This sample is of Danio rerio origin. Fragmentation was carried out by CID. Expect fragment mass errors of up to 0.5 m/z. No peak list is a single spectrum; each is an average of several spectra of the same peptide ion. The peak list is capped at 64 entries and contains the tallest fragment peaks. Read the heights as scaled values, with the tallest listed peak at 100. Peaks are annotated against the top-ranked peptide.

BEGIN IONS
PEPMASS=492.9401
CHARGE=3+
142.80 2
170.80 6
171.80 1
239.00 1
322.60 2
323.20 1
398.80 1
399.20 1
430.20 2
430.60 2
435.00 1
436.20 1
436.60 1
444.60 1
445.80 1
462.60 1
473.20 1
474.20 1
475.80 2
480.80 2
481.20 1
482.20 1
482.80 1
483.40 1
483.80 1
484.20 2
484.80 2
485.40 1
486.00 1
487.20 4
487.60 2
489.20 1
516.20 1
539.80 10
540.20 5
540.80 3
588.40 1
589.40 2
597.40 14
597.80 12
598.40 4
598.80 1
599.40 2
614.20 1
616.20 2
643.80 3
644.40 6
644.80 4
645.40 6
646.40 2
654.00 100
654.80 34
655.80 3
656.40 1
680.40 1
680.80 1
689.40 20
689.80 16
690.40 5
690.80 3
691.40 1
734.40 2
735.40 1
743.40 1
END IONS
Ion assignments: 644.40 (y(6)), 539.80 (y(10)++), 597.40 (y(11)++ +D), 654.00 (y(12)++ +L), 689.40 (y(13)++ +A), 487.20 (precursor-H2O+++)
Leading candidate: VALDTSFVPNTGKK
Confidence: 99%
Modifications: none; Theoretical neutral mass: 1475.7984 Da; Explained intensity: 48%; Bond coverage: 5 of 13; Residues whose order the peaks leave open: T5-V8, P9-K14